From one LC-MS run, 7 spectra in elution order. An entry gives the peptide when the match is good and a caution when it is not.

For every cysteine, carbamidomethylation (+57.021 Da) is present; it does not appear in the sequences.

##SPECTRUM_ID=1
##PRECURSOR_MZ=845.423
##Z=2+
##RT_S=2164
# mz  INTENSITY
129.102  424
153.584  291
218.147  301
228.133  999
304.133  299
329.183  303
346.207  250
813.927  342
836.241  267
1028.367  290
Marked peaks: 218.147 is y2 +AK, 346.207 is y3 +Q, 228.133 is b2 +LN, 129.102 is y1-H2O, 329.183 is y3-NH3
Peptide: LNLEEM[Oxidation]KNNLEQAK (prob. 60%); alternatively anything else (prob. 40%)

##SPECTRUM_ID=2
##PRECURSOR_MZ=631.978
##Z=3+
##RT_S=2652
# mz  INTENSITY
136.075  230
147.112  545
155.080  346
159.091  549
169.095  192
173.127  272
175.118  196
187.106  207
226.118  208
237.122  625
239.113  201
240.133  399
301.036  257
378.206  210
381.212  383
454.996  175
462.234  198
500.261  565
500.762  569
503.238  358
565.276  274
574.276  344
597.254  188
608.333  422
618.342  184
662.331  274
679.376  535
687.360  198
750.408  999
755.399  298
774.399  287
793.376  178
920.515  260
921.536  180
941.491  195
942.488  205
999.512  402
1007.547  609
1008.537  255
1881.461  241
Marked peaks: 147.112 is y1 +K, 618.342 is y6, 755.399 is y7 +H, 378.206 is y7++, 565.276 is y14+++, 462.234 is y8-H2O++, 173.127 is a2, 159.091 is W immonium
Peptide: VTHCEVQVWHDAVSVK (prob. 90%)

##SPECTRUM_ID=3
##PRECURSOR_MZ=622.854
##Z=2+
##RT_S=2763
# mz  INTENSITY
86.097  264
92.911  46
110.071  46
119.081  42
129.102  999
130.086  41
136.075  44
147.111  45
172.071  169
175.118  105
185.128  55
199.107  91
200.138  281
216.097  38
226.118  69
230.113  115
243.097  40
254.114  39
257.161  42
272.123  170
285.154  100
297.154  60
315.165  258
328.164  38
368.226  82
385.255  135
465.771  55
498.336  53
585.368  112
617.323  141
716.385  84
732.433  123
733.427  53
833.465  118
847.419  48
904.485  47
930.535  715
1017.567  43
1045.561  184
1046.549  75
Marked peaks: 175.118 is y1 +R, 385.255 is y3 +PI, 498.336 is y4 +I, 585.368 is y5 +S, 732.433 is y6 +F, 930.535 is y8 +PT, 465.771 is y8++, 1045.561 is y9 +D, 200.138 is b2 +AK, 315.165 is b3 +D, 368.226 is y3-NH3, 297.154 is b3-H2O, 199.107 is internal-PT, 86.097 is L/I immonium
Peptide: AKDPTFSIPIR (prob. 99%)

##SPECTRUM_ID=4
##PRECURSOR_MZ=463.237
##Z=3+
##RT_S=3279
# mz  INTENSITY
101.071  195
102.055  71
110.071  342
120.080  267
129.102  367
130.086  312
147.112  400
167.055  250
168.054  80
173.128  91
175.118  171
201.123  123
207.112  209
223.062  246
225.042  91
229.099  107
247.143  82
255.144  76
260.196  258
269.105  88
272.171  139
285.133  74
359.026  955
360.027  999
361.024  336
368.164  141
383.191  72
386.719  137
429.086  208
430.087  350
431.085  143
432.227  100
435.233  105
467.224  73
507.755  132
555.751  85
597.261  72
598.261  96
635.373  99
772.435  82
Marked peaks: 147.112 is y1 +K, 260.196 is y2 +L, 635.373 is y5 +FVE, 772.435 is y6 +H, 386.719 is y6++, 129.102 is y1-H2O, 130.086 is y1-NH3, 507.755 is y8-NH3++, 467.224 is b4-H2O, 598.261 is b5-H2O, 368.164 is b6-H2O++, 555.751 is b9-H2O++, 101.071 is a1, 102.055 is E immonium, 110.071 is H immonium, 120.080 is F immonium
Peptide: QDIQMHFVELK (prob. 90%)

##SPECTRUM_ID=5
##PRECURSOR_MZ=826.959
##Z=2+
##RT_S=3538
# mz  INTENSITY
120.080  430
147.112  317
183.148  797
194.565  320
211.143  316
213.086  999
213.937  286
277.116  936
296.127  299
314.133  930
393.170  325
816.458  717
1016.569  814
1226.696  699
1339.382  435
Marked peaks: 147.112 is y1 +K, 816.458 is y8, 1016.569 is y10 +TV, 1226.696 is y12 +PI, 211.143 is b2 +IP, 183.148 is a2, 213.086 is internal-PD, 314.133 is internal-PDT
Peptide: IPDTPITVGQAQTAIK (prob. 90%)

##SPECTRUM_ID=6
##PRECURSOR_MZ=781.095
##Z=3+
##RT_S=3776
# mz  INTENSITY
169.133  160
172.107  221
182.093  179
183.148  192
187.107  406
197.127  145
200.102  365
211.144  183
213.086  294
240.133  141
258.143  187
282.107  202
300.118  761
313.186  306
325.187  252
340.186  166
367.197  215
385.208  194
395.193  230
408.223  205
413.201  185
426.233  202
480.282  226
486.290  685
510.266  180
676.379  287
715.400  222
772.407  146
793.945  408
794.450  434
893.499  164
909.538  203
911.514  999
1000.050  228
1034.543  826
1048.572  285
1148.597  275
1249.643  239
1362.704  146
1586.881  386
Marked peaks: 486.290 is y4, 715.400 is y7 +AGT, 911.514 is y9 +PV, 1048.572 is y10 +H, 1586.881 is y15, 793.945 is y15++, 1000.050 is y19++, 258.143 is y2-H2O, 893.499 is y9-H2O, 325.187 is b3-H2O, 187.107 is a2, 282.107 is internal-PDS-H2O, 300.118 is internal-PDS, 340.186 is internal-PLE, 413.201 is internal-PDSI, 426.233 is internal-PLNT, 676.379 is internal-PLNTLH, 794.450 is y15++ 13C
Peptide: DVKPDSIPLNTLHPVAGTPLEK (prob. 90%)
Apparently also in the isolation window: QAITNPENTIFSVK, 2+, precursor 781.41. Ions: 200.102 is b2, 313.186 is b3, 480.282 is y4, 1034.543 is y9, 1249.643 is y11

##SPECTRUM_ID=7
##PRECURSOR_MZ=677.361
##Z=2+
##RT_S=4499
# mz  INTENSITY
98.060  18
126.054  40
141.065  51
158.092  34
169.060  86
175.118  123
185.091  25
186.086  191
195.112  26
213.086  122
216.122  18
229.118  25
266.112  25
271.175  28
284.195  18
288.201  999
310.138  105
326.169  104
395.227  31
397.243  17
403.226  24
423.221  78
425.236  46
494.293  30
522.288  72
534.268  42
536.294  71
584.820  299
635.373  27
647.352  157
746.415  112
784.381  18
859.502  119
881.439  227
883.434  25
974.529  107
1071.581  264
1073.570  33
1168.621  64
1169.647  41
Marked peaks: 175.118 is y1 +R, 288.201 is y2 +I, 403.226 is y3 +D, 534.268 is y4 +M, 647.352 is y5 +L, 746.415 is y6 +V, 859.502 is y7 +L, 974.529 is y8 +D, 1071.581 is y9 +P, 536.294 is y9++, 584.820 is y10++ +P, 186.086 is b2 +AN, 271.175 is y2-NH3, 169.060 is b2-NH3, 266.112 is b3-NH3, 158.092 is a2, 185.091 is internal-PD-CO, 195.112 is internal-PP, 213.086 is internal-PD, 229.118 is internal-DL, 310.138 is internal-PPD, 326.169 is internal-PDL, 423.221 is internal-PPDL, 425.236 is internal-PDLV, 522.288 is internal-PPDLV, 635.373 is internal-PPDLVL
Peptide: ANPPDLVLMDIR (prob. 99%)

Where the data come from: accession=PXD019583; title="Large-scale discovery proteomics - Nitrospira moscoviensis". Taxonomy: Nitrospira moscoviensis. Conditions of this sample: run type: fraction series; strain: M-1; genome: NZ_CP011801.1; material: cells; medium: NOB mineral salts medium with nitrite; setting: membrane bioreactor, steady state; extract: soluble protein fraction, high pH reversed-phase fractionated; fraction: high pH fraction 5. Digestion was done with trypsin. Note that the instrument was Q Exactive.